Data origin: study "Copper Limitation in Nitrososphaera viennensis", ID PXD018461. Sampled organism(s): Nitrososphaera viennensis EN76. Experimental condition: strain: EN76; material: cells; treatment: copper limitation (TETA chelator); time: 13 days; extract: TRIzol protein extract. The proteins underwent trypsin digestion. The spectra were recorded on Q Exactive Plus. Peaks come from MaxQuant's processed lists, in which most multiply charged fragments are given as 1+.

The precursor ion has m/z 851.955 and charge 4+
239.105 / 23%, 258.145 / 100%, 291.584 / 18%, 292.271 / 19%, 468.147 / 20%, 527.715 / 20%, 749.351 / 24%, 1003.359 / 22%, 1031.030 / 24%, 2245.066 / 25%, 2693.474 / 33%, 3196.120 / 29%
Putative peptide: SAVIGMIGAVLGIERDHSLGEIYGPGYLELFK (prob. 60%)
Peak assignments: 258.145 [b3]